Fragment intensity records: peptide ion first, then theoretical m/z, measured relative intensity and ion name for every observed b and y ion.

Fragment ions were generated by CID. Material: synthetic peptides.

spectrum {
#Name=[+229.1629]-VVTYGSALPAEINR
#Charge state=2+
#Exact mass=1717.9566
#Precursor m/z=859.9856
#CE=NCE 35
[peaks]
> 289.162 0.01 <y2>;
> 329.239 0.43 <b1>;
> 402.246 0.18 <y3>;
> 428.307 0.40 <b2>;
> 442.253 0.01 <y8²⁺>;
> 485.769 0.09 <y9²⁺>;
> 514.280 0.02 <y10²⁺>;
> 529.355 0.36 <b3>;
> 531.289 0.04 <y4>;
> 602.326 0.04 <y5>;
> 646.336 0.02 <y12²⁺>;
> 692.418 0.24 <b4>;
> 699.378 0.79 <y6>;
> 749.440 0.23 <b5>;
> 812.462 0.26 <y7>;
> 836.472 0.25 <b6>;
> 883.500 0.19 <y8>;
> 907.509 0.59 <b7>;
> 970.532 0.23 <y9>;
> 1020.593 1.00 <b8>;
> 1027.553 0.87 <y10>;
> 1117.646 0.01 <b9>;
> 1188.683 0.05 <b10>;
> 1190.616 0.51 <y11>;
> 1291.664 0.79 <y12>;
> 1317.725 0.14 <b11>;
> 1390.733 0.80 <y13>;
> 1430.809 0.03 <b12>;
> 1544.852 0.08 <b13>
}

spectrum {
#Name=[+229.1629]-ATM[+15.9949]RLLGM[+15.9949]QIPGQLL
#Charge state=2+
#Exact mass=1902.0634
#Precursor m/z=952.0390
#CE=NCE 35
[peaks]
> 527.319 1.00 <y5>;
> 568.312 0.06 <b8²⁺>;
> 632.341 0.10 <b9²⁺>;
> 640.403 0.10 <y6>;
> 688.883 0.29 <b10²⁺>;
> 705.392 0.06 <b4>;
> 737.410 0.06 <b11²⁺>;
> 765.920 0.29 <b12²⁺>;
> 801.939 0.35 <y14²⁺>;
> 818.476 0.03 <b5>;
> 829.950 0.58 <b13²⁺>;
> 886.492 0.52 <b14²⁺>;
> 915.497 0.03 <y8>;
> 931.560 0.23 <b6>;
> 988.581 0.06 <b7>;
> 1135.616 0.06 <b8>;
> 1263.675 0.06 <b9>;
> 1376.759 0.97 <b10>
}

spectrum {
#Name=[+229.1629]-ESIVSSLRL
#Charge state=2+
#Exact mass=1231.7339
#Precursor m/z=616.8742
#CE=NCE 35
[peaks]
> 288.203 0.02 <y2>;
> 359.213 0.21 <b1>;
> 401.287 0.03 <y3>;
> 437.771 0.02 <y8²⁺>;
> 446.245 0.12 <b2>;
> 488.319 0.06 <y4>;
> 551.327 1.00 <b8²⁺>;
> 559.329 0.45 <b3>;
> 575.351 0.11 <y5>;
> 658.397 0.31 <b4>;
> 674.420 0.16 <y6>;
> 745.429 0.16 <b5>;
> 787.504 0.10 <y7>;
> 832.461 0.19 <b6>;
> 874.536 0.34 <y8>;
> 945.545 0.11 <b7>
}

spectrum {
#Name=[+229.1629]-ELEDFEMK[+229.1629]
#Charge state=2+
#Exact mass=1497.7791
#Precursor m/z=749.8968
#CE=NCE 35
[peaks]
> 359.213 0.24 <b1>;
> 376.276 0.20 <y1>;
> 472.297 0.17 <b2>;
> 507.316 0.36 <y2>;
> 601.339 0.23 <b3>;
> 636.359 0.15 <y3>;
> 716.366 1.00 <b4>;
> 783.427 0.92 <y4>;
> 863.435 0.11 <b5>;
> 898.454 0.26 <y5>;
> 992.477 0.40 <b6>;
> 1027.497 0.25 <y6>;
> 1123.518 0.14 <b7>;
> 1140.581 0.32 <y7>
}

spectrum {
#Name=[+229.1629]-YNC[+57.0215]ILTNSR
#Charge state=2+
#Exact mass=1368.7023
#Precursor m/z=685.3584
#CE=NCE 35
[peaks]
> 262.151 0.08 <y2>;
> 376.194 0.17 <y3>;
> 393.234 0.39 <b1>;
> 477.242 0.25 <y4>;
> 489.245 0.01 <y8²⁺>;
> 507.276 0.33 <b2>;
> 590.326 0.33 <y5>;
> 667.307 0.60 <b3>;
> 703.410 0.24 <y6>;
> 780.391 0.87 <b4>;
> 863.440 0.34 <y7>;
> 893.475 1.00 <b5>;
> 977.483 0.96 <y8>;
> 994.523 0.41 <b6>;
> 1108.566 0.28 <b7>;
> 1195.598 0.25 <b8>
}

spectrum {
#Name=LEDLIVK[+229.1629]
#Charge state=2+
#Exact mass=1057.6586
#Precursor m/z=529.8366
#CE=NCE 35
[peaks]
> 243.134 0.03 <b2>;
> 358.161 0.09 <b3>;
> 376.276 0.63 <y1>;
> 408.773 0.01 <y5²⁺>;
> 471.245 0.23 <b4>;
> 473.295 0.17 <y6²⁺>;
> 475.344 1.00 <y2>;
> 584.329 0.63 <b5>;
> 588.428 0.26 <y3>;
> 683.397 0.29 <b6>;
> 701.512 0.05 <y4>;
> 816.539 0.08 <y5>
}

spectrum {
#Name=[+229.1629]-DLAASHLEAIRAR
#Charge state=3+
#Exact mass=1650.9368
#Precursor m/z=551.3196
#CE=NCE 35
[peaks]
> 175.119 0.17 <y1>;
> 246.156 0.08 <y2>;
> 258.174 0.01 <y4²⁺>;
> 293.693 0.25 <y5²⁺>;
> 345.197 0.43 <b1>;
> 358.214 0.04 <y6²⁺>;
> 402.257 0.11 <y3>;
> 412.727 0.90 <b6²⁺>;
> 414.756 0.12 <y7²⁺>;
> 458.281 0.14 <b2>;
> 469.269 0.44 <b7²⁺>;
> 483.286 0.18 <y8²⁺>;
> 515.341 0.22 <y4>;
> 526.802 0.34 <y9²⁺>;
> 529.318 0.69 <b3>;
> 533.790 0.57 <b8²⁺>;
> 562.320 0.14 <y10²⁺>;
> 569.309 0.59 <b9²⁺>;
> 586.378 0.30 <y5>;
> 597.839 0.13 <y11²⁺>;
> 600.355 0.41 <b4>;
> 625.851 0.07 <b10²⁺>;
> 654.381 0.97 <y12²⁺>;
> 687.387 1.00 <b5>;
> 703.901 0.50 <b11²⁺>;
> 715.421 0.47 <y6>;
> 739.420 0.73 <b12²⁺>;
> 824.446 0.14 <b6>;
> 828.505 0.19 <y7>;
> 937.530 0.06 <b7>;
> 965.564 0.01 <y8>;
> 1066.573 0.10 <b8>;
> 1137.610 0.01 <b9>;
> 1250.694 0.01 <b10>
}

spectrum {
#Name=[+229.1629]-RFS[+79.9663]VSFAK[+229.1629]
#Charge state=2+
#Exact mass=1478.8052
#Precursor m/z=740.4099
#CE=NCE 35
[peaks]
> 376.276 0.30 <y1>;
> 386.271 0.20 <b1>;
> 400.207 0.06 <b4²⁺>;
> 447.313 0.20 <y2>;
> 474.244 0.06 <y6²⁺>;
> 517.257 0.06 <b6²⁺>;
> 533.340 0.14 <b2>;
> 547.778 0.01 <y7²⁺>;
> 552.776 0.02 <b7²⁺>;
> 594.381 0.27 <y3>;
> 681.413 0.73 <y4>;
> 700.338 1.00 <b3>;
> 780.482 0.46 <y5>;
> 799.406 0.09 <b4>;
> 886.439 0.04 <b5>;
> 947.480 0.15 <y6>;
> 1033.507 0.20 <b6>;
> 1094.548 0.10 <y7>;
> 1104.544 0.15 <b7>
}

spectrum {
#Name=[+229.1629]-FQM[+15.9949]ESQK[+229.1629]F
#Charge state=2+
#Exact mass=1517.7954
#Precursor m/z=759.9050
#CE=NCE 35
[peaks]
> 377.239 0.30 <b1>;
> 505.297 0.30 <b2>;
> 523.344 0.17 <y2>;
> 651.403 0.11 <y3>;
> 652.333 0.10 <b3>;
> 677.365 1.00 <b7²⁺>;
> 738.435 0.50 <y4>;
> 781.375 0.22 <b4>;
> 867.477 0.15 <y5>;
> 868.407 0.13 <b5>;
> 996.466 0.09 <b6>;
> 1014.513 0.11 <y6>;
> 1142.571 0.14 <y7>
}

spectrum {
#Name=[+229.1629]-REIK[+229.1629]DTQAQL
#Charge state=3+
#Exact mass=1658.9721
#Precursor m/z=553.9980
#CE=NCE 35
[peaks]
> 258.161 0.04 <b2²⁺>;
> 260.160 0.04 <y2>;
> 314.703 0.04 <b3²⁺>;
> 331.198 0.06 <y3>;
> 386.271 0.08 <b1>;
> 493.332 0.10 <b4²⁺>;
> 515.314 0.30 <b2>;
> 516.798 1.00 <y7²⁺>;
> 560.304 0.10 <y5>;
> 601.369 0.06 <b6²⁺>;
> 665.398 0.20 <b7²⁺>;
> 700.917 0.46 <b8²⁺>;
> 764.946 0.38 <b9²⁺>
}